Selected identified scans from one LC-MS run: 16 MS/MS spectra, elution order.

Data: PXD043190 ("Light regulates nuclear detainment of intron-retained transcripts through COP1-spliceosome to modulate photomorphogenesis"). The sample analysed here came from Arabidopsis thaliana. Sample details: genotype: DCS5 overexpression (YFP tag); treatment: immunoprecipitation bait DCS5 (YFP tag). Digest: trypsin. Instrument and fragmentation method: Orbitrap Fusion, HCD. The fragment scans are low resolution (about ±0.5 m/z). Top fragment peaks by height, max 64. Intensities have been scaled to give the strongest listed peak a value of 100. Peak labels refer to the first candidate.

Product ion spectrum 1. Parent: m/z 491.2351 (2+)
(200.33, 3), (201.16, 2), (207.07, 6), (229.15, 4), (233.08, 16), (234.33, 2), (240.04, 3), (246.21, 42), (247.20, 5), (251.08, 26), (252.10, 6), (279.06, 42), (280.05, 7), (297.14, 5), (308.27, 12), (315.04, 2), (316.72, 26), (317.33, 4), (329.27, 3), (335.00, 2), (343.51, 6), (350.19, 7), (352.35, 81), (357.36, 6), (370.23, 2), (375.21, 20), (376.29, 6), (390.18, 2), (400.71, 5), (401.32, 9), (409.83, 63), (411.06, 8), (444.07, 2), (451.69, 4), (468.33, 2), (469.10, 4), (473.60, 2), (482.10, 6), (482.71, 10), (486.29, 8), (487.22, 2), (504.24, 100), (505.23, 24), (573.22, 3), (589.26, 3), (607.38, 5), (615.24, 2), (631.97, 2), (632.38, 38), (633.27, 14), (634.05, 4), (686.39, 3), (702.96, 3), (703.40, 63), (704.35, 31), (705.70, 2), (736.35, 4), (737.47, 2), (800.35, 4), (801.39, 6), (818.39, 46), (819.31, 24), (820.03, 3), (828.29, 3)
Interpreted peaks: 229.15 = y2-NH3, 246.21 = y2, 251.08 = a2, 279.06 = b2, 316.72 = y5++, 350.19 = b3, 352.35 = y6++, 375.21 = y3, 376.29 = y3 isotope, 409.83 = y7++, 486.29 = y4-H2O, 504.24 = y4, 505.23 = y4 isotope, 589.26 = b5-H2O, 607.38 = b5, 632.38 = y5, 633.27 = y5 isotope, 686.39 = y6-NH3, 703.40 = y6, 704.35 = y6 isotope, 736.35 = b6, 737.47 = b6 isotope, 800.35 = y7-H2O, 801.39 = y7-NH3, 818.39 = y7, 819.31 = y7 isotope
Possible peptides:
1) YDAKEEAR 0.99
PTMs: none | Calculated mass: 980.4563 Da | Error: -0.7 ppm | Share of listed intensity explained: 80%

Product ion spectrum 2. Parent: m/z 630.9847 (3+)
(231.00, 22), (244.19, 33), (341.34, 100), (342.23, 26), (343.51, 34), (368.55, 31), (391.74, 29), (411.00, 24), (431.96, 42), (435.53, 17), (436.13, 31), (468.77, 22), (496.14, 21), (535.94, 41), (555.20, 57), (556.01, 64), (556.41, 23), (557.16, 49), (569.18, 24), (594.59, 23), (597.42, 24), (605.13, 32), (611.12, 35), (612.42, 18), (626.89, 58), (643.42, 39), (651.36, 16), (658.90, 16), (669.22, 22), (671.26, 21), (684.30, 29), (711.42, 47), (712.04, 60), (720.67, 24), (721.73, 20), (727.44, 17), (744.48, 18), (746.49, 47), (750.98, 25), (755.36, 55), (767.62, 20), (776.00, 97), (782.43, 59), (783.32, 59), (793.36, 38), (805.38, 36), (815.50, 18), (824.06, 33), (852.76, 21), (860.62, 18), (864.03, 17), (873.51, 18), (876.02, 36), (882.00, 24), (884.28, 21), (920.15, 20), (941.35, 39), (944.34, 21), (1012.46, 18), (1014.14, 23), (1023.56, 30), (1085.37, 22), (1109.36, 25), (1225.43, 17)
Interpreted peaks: 244.19 = y2, 341.34 = y3, 391.74 = b7++, 555.20 = y11++, 569.18 = b11++, 597.42 = y5, 658.90 = y13-H2O++, 684.30 = y6, 712.04 = b14++, 755.36 = y7, 776.00 = b15++, 782.43 = b7, 815.50 = b16-H2O++, 860.62 = y16++, 864.03 = b17-H2O++, 884.28 = y8, 941.35 = y9, 1012.46 = y10, 1109.36 = y11
Possible peptides:
1) GNNDRPKPAGEASQQPPK 0.99
PTMs: none | Calculated mass: 1889.9344 Da | Error: -1.1 ppm | Share of listed intensity explained: 36%

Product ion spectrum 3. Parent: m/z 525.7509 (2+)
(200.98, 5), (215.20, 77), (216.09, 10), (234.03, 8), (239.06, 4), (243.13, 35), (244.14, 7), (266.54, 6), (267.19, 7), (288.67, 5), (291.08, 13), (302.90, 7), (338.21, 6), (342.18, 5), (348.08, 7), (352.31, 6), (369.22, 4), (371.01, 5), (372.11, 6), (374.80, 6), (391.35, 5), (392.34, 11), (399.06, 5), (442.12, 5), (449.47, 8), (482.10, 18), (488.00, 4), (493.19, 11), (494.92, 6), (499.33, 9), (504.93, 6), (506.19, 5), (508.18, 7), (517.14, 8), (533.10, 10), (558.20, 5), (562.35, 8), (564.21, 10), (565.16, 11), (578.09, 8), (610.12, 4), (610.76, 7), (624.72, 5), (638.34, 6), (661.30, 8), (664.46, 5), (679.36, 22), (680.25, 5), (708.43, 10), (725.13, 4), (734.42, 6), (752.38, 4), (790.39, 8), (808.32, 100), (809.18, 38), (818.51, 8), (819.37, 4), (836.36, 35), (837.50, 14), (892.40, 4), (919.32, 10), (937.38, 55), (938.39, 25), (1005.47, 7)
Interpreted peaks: 215.20 = a2, 234.03 = y2, 243.13 = b2, 291.08 = y3, 372.11 = b3, 392.34 = y4, 493.19 = y5, 558.20 = b5, 564.21 = y6, 661.30 = y7-H2O, 679.36 = y7, 680.25 = y7 isotope, 790.39 = y8-H2O, 808.32 = y8, 809.18 = y8 isotope, 919.32 = y9-H2O, 937.38 = y9, 938.39 = y9 isotope
Possible peptides:
1) IEEDATTGSK 0.99
PTMs: none | Calculated mass: 1049.4877 Da | Error: -0.4 ppm | Share of listed intensity explained: 57%

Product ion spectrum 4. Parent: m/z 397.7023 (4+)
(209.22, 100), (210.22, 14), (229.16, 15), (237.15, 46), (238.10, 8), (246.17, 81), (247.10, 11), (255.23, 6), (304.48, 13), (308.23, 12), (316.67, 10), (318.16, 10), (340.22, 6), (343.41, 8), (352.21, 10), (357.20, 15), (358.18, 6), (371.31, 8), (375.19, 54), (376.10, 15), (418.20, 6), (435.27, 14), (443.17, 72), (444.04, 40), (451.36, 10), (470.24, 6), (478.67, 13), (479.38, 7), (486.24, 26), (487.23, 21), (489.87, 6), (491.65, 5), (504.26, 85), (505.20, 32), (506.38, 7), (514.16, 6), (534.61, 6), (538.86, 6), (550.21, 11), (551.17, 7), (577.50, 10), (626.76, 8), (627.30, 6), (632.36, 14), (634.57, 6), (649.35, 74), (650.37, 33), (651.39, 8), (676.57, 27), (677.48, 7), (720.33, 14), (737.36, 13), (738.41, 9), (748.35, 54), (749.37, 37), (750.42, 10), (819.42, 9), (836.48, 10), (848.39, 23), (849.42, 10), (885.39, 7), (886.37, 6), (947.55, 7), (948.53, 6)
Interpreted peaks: 209.22 = a2, 229.16 = y2-NH3, 237.15 = b2, 246.17 = y2, 304.48 = b5++, 308.23 = a3, 316.67 = y5++, 318.16 = b3-H2O, 352.21 = y6++, 357.20 = y3-H2O, 375.19 = y3, 376.10 = y3 isotope, 443.17 = b7++, 451.36 = b4 or y11+++, 486.24 = y4-H2O, 504.26 = y4, 505.20 = y4 isotope, 626.76 = y10++, 632.36 = y5, 676.57 = y11++, 885.39 = b7
Possible peptides:
1) HVVDRYDAKEEAR 0.99
PTMs: none | Calculated mass: 1586.7801 Da | Error: -0.0 ppm | Share of listed intensity explained: 53%

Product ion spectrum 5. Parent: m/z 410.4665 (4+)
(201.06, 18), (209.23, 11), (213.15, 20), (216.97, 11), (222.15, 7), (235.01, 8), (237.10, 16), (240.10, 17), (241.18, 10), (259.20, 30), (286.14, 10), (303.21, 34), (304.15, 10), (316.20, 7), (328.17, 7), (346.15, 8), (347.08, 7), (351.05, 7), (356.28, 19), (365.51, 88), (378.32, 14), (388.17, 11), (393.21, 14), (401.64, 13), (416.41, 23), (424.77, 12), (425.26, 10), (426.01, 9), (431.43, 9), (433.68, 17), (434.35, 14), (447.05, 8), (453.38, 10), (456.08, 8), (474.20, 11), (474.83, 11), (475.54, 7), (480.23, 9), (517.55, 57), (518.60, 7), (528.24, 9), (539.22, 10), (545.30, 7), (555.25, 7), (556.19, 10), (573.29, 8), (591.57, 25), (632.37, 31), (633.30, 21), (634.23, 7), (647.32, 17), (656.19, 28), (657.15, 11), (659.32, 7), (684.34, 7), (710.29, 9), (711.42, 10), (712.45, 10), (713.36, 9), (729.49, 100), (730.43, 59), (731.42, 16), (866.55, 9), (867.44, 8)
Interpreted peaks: 201.06 = b2, 259.20 = y4++, 303.21 = y2, 365.51 = y6++ or y9+++, 378.32 = b7-H2O++, 416.41 = y3, 433.68 = y7++, 517.55 = y4 or y13-H2O+++, 528.24 = b5-NH3, 545.30 = b5, 591.57 = y10++, 632.37 = y5, 712.45 = y6-NH3, 729.49 = y6, 730.43 = y6 isotope, 866.55 = y7
Possible peptides:
1) AEKESEVHPDTLKR 0.99
PTMs: none | Calculated mass: 1637.8373 Da | Error: -0.2 ppm | Share of listed intensity explained: 50%

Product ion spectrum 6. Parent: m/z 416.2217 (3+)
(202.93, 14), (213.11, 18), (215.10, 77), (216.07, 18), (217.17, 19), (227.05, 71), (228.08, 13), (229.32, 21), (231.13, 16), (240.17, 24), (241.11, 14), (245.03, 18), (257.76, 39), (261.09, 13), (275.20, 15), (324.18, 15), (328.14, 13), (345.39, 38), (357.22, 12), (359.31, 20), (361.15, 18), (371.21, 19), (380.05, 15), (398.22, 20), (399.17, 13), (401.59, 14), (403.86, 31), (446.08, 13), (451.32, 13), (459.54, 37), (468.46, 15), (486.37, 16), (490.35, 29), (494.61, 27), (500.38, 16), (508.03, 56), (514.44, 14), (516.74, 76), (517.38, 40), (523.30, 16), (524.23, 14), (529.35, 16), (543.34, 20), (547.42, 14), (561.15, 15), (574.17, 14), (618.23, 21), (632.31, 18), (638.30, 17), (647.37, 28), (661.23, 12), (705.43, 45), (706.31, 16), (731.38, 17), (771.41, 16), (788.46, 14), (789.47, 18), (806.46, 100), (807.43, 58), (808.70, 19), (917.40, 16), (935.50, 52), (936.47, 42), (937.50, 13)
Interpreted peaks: 215.10 = b2, 361.15 = y3, 403.86 = y7++, 468.46 = y8++, 490.35 = y4, 516.74 = y9++, 705.43 = y6, 706.31 = y6 isotope, 789.47 = y7-NH3, 806.46 = y7, 807.43 = y7 isotope, 935.50 = y8
Possible peptides:
1) VDPETSKETLK 0.99
PTMs: none | Calculated mass: 1245.6452 Da | Error: -1.6 ppm | Share of listed intensity explained: 33%

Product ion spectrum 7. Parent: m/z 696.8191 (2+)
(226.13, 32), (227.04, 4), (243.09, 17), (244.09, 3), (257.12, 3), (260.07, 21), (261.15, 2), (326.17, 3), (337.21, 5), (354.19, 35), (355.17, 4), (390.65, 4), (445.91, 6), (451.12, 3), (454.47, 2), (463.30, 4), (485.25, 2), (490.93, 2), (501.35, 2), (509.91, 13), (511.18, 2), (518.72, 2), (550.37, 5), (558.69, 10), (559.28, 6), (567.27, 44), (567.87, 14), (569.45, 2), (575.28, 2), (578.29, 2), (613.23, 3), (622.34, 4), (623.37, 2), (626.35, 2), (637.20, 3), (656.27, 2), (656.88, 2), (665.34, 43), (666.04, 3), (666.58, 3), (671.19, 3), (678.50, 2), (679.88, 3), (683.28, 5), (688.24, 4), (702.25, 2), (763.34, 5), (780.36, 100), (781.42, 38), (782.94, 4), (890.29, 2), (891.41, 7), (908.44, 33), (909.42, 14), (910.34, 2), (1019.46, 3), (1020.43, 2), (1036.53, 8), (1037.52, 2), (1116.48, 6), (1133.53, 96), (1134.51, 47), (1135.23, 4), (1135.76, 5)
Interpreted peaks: 243.09 = b2-NH3, 260.07 = b2, 390.65 = y7++, 463.30 = y4, 485.25 = b4, 509.91 = y9-H2O++, 518.72 = y9++, 558.69 = y10-H2O++ or y10-NH3++, 567.27 = y10++, 613.23 = b5, 626.35 = y5, 683.28 = y6, 763.34 = y7-NH3, 780.36 = y7, 781.42 = y7 isotope, 891.41 = y8-NH3, 908.44 = y8, 909.42 = y8 isotope, 1019.46 = y9-NH3, 1020.43 = y9-NH3 isotope, 1036.53 = y9, 1037.52 = y9 isotope, 1116.48 = y10-NH3, 1133.53 = y10, 1134.51 = y10 isotope
Possible peptides:
1) MQPQQPGYNSSR 0.99
PTMs: none | Calculated mass: 1391.6252 Da | Error: -1.1 ppm | Share of listed intensity explained: 68%

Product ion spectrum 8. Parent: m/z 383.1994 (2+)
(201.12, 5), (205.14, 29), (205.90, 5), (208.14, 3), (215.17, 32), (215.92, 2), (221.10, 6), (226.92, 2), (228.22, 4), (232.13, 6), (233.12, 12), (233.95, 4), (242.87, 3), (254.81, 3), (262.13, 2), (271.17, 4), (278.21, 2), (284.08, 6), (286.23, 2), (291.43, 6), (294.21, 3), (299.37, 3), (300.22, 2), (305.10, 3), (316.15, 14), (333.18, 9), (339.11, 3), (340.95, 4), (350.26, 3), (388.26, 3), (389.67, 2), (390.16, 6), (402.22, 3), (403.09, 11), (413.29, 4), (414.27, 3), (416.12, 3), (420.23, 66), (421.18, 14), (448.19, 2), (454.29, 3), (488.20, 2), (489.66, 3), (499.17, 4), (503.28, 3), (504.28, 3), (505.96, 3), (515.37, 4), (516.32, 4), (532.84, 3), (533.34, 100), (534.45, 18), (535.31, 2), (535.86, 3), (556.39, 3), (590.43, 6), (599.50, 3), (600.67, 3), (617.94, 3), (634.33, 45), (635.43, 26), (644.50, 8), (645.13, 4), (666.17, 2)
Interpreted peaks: 205.14 = a2, 215.17 = b2-H2O or y2-NH3, 232.13 = y2, 233.12 = b2, 316.15 = y3-NH3, 333.18 = y3, 402.22 = y4-H2O, 420.23 = y4, 421.18 = y4 isotope, 533.34 = y5, 534.45 = y5 isotope, 634.33 = y6
Possible peptides:
1) MTISTGR 0.99
PTMs: none | Calculated mass: 764.3851 Da | Error: -1.1 ppm | Share of listed intensity explained: 62%

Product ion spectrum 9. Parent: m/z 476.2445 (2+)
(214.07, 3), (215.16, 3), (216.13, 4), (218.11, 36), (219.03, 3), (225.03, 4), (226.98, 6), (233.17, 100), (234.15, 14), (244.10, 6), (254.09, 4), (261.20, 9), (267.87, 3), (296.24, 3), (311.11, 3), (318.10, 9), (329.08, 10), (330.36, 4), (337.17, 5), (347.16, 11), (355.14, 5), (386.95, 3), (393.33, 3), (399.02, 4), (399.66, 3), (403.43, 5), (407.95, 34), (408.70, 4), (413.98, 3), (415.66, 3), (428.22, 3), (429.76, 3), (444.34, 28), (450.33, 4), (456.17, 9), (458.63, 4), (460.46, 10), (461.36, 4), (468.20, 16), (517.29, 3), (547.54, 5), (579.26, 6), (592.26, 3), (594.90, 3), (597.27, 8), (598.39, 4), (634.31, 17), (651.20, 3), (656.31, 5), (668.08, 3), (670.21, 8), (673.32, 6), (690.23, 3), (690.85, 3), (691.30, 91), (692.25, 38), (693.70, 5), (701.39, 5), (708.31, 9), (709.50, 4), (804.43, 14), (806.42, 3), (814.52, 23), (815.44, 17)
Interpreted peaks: 218.11 = y2, 233.17 = a2, 261.20 = b2, 318.10 = b3, 329.08 = y3-H2O, 347.16 = y3, 468.20 = parent-NH3++, 634.31 = y6, 673.32 = y7-H2O, 691.30 = y7, 692.25 = y7 isotope, 804.43 = y8
Possible peptides:
1) M[Oxidation]IGSSLEAK 0.99
PTMs: oxidation on M1 | Calculated mass: 950.4743 Da | Error: +0.2 ppm | Share of listed intensity explained: 53%

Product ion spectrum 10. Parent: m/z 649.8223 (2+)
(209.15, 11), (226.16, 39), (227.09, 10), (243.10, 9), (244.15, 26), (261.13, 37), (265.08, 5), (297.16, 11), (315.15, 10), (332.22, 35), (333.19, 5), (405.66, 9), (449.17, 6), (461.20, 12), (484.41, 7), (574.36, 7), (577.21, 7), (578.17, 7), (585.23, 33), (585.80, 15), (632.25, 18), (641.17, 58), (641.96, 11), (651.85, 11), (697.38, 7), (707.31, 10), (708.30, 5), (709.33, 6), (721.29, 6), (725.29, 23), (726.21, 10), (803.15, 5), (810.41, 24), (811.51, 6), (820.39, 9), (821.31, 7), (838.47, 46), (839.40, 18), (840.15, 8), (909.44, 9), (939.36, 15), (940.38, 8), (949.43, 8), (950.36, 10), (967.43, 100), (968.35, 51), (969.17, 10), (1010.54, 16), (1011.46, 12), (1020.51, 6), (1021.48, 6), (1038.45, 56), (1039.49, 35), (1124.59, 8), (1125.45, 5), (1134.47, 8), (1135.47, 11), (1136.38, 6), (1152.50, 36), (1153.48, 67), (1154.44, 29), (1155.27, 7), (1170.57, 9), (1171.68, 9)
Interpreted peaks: 243.10 = y2-H2O, 244.15 = y2-NH3, 261.13 = y2, 265.08 = a2, 315.15 = y3-NH3, 332.22 = y3, 449.17 = b3, 461.20 = y4, 574.36 = y5, 585.23 = y9++, 641.17 = parent-H2O++, 697.38 = a5, 707.31 = b5-H2O, 721.29 = y6, 725.29 = b5, 726.21 = b5 isotope, 810.41 = a6, 820.39 = b6-H2O, 838.47 = b6, 839.40 = b6 isotope, 949.43 = b7-H2O, 950.36 = b7-NH3, 967.43 = b7, 968.35 = b7 isotope, 1020.51 = b8-H2O, 1021.48 = b8-NH3, 1038.45 = b8, 1039.49 = b8 isotope, 1124.59 = a9, 1134.47 = b9-H2O, 1135.47 = b9-NH3, 1136.38 = b9-NH3 isotope, 1152.50 = b9
Possible peptides:
1) EYREFIEANK 0.99
PTMs: none | Calculated mass: 1297.6303 Da | Error: -0.2 ppm | Share of listed intensity explained: 65%

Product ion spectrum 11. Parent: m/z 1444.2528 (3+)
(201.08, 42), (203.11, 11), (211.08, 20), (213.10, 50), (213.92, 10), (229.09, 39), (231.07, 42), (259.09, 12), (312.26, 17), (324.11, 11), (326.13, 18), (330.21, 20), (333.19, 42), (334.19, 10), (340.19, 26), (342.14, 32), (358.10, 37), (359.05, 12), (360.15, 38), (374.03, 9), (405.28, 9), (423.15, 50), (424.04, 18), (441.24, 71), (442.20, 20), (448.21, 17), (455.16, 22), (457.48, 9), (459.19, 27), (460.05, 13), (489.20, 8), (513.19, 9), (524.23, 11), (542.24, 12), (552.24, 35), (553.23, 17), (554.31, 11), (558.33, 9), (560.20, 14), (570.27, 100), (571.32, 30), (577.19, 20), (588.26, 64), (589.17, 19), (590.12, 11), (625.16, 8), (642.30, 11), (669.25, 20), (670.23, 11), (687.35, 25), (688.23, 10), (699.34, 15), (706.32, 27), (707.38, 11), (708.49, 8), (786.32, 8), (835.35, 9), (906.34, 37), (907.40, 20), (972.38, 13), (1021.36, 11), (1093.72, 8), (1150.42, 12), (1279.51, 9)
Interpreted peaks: 201.08 = a2, 211.08 = b2-H2O, 229.09 = b2, 259.09 = y2-NH3, 330.21 = a3, 333.19 = y3, 340.19 = b3-H2O, 358.10 = b3, 359.05 = b3 isotope, 441.24 = b4-H2O, 442.20 = b4-H2O isotope, 448.21 = y4, 459.19 = b4, 560.20 = y5-NH3 or a5, 570.27 = b5-H2O, 571.32 = b5-H2O isotope, 577.19 = y5, 588.26 = b5, 589.17 = b5 isotope, 669.25 = b6-H2O, 670.23 = b6-H2O isotope, 687.35 = b6, 706.32 = y6, 707.38 = y6 isotope, 835.35 = y7, 906.34 = y8, 907.40 = y8 isotope, 1021.36 = y9, 1150.42 = y10, 1279.51 = y11
Possible peptides:
1) EVETEVPVEEDESADEETETTSTEEEKEEDAEEEDGEK 0.90
PTMs: none | Calculated mass: 4329.7311 Da | Error: +1.3 ppm | Share of listed intensity explained: 59%

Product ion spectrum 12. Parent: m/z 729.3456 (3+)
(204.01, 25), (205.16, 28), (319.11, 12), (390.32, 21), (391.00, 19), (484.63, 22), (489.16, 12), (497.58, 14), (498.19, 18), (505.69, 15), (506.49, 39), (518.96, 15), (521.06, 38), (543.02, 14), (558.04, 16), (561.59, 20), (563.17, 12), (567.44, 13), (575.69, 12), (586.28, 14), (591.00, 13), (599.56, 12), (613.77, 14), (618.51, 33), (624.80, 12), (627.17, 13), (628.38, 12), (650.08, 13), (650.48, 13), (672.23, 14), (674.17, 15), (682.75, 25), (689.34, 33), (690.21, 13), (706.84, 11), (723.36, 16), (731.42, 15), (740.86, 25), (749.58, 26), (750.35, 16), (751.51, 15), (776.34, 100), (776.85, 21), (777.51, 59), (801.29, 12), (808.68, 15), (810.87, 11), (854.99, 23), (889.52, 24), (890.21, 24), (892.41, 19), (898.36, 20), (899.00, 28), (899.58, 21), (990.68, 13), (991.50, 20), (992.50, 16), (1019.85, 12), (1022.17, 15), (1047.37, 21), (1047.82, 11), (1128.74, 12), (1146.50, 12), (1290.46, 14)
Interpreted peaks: 204.01 = y2, 205.16 = b2, 319.11 = y3, 390.32 = y4, 521.06 = b10++, 561.59 = b17+++ or b11-H2O++, 618.51 = y6, 672.23 = b6, 689.34 = y7, 690.21 = y7 isotope, 776.34 = y8, 854.99 = y18++, 889.52 = y9, 990.68 = y10, 991.50 = y20++, 1047.37 = y11, 1146.50 = y12
Possible peptides:
1) FGWSGHSHGSVGTISAIDADGK 0.99
PTMs: none | Calculated mass: 2185.0188 Da | Error: -1.8 ppm | Share of listed intensity explained: 36%

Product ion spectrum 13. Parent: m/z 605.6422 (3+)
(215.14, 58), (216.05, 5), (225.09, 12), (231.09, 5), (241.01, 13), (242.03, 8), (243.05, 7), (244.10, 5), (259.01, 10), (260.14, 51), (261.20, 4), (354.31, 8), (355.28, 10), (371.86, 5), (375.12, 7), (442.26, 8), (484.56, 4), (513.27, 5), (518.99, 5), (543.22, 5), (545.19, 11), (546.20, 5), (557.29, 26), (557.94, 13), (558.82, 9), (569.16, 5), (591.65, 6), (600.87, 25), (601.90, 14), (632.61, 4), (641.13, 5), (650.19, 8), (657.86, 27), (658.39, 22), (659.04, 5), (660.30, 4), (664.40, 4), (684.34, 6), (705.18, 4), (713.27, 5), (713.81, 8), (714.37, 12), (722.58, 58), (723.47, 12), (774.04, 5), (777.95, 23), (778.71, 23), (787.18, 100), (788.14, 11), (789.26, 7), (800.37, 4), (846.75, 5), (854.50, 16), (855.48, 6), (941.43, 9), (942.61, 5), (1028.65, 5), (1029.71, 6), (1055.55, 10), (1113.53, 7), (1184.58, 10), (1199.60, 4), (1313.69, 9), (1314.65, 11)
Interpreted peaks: 215.14 = a2, 225.09 = b2-H2O, 260.14 = y2, 375.12 = y3, 545.19 = y5, 546.20 = y5 isotope, 557.29 = y10++, 600.87 = y11++, 657.86 = y12++, 660.30 = y6, 664.40 = b12++, 684.34 = b6-H2O, 722.58 = y13++, 787.18 = y14++, 1113.53 = y10, 1314.65 = y12
Possible peptides:
1) EIEENSPSRLDGIDLK 0.99
PTMs: none | Calculated mass: 1813.9058 Da | Error: -0.6 ppm | Share of listed intensity explained: 51%

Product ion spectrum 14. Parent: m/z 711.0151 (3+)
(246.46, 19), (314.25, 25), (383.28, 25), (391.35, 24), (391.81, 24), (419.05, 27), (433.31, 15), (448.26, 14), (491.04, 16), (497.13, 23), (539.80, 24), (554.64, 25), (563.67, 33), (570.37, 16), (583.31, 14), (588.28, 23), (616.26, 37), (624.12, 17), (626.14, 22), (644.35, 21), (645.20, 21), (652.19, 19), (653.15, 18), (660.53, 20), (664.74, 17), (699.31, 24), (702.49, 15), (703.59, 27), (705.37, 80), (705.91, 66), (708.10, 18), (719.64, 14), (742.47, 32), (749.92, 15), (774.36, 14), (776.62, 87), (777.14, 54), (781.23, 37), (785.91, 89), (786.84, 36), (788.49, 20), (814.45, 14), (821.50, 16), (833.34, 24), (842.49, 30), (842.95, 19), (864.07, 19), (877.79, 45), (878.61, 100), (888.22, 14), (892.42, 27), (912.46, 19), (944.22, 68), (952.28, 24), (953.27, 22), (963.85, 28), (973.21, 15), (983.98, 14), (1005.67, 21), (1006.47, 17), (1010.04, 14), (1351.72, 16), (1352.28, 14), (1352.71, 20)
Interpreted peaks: 391.35 = b7++, 448.26 = y4, 563.67 = b10++, 644.35 = b6, 705.37 = parent-H2O+++, 742.47 = b13++, 777.14 = b14-H2O++, 781.23 = b7, 785.91 = b14++, 842.49 = b15++, 877.79 = b16++, 892.42 = y8, 983.98 = b18-H2O++, 1005.67 = y9
Possible peptides:
1) SRETGLHTEDLEDSIAMVK 0.98
PTMs: none | Calculated mass: 2130.0263 Da | Error: -1.3 ppm | Share of listed intensity explained: 30% | From protein: MEF2BNB-like protein (At2g39170, O80964)

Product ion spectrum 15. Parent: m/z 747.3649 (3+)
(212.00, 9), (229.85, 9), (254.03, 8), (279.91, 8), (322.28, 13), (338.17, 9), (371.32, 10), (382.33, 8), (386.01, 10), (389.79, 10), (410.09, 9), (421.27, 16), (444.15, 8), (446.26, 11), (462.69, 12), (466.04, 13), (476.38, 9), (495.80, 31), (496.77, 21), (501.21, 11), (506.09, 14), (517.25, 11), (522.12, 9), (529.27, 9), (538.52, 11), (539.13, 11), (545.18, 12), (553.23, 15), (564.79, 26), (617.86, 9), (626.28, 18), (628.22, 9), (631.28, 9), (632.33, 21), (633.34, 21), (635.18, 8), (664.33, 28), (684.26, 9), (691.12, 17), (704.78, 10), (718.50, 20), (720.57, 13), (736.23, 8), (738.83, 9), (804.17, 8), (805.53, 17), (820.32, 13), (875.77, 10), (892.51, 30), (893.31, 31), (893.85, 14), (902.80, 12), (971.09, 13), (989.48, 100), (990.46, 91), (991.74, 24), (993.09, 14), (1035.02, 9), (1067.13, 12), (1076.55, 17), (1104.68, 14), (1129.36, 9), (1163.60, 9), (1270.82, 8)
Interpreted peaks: 322.28 = y2, 421.27 = y3, 626.28 = b13++, 664.33 = b7, 718.50 = y6 or b15++, 805.53 = y7, 892.51 = y8, 989.48 = y9, 1076.55 = y10, 1163.60 = y11
Possible peptides:
1) GYDSAGIAIDNSSPSSSPLVFR 0.90
PTMs: none | Calculated mass: 2239.0757 Da | Error: -1.3 ppm | Share of listed intensity explained: 26% | From protein: Glutamine--fructose-6-phosphate aminotransferase [isomerizing] 1 (GFAT1, Q9LIP9)

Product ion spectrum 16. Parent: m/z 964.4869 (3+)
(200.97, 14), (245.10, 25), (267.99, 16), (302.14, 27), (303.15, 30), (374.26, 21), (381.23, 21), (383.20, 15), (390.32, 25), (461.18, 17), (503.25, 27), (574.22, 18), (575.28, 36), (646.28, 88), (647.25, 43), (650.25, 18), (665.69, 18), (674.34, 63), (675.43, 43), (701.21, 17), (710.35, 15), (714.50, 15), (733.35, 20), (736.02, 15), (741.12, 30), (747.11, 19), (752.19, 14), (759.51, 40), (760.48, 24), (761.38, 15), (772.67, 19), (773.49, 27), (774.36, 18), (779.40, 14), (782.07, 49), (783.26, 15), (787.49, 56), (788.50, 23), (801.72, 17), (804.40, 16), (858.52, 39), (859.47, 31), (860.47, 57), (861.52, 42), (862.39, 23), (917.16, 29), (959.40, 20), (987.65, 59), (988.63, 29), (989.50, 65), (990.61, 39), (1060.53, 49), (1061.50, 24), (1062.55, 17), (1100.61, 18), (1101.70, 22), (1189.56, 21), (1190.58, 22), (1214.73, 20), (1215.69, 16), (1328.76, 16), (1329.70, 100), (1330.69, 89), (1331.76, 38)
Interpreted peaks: 267.99 = b2, 303.15 = y3, 381.23 = b3, 390.32 = y4, 461.18 = y5 or b4-NH3, 575.28 = y6 or b5, 646.28 = y7, 647.25 = y7 isotope, 674.34 = b6, 733.35 = y14++, 759.51 = y8, 760.48 = y8 isotope, 782.07 = y15++, 787.49 = b7 or b14++, 858.52 = b8, 860.47 = y9, 987.65 = b9, 988.63 = b9 isotope, 989.50 = y10, 990.61 = y10 isotope, 1060.53 = y11, 1061.50 = y11 isotope, 1100.61 = b10, 1189.56 = y12, 1214.73 = b11, 1215.69 = b11 isotope, 1329.70 = b12, 1330.69 = b12 isotope
Possible peptides:
1) [Gln->pyro-Glu]-QRIPPVLAELNDPM[Oxidation]EEAETIANASGVK 0.99
PTMs: cyclisation to pyroglutamate on the N-terminus and oxidation on M14 | Calculated mass: 2890.4382 Da | Error: +0.2 ppm | Share of listed intensity explained: 60%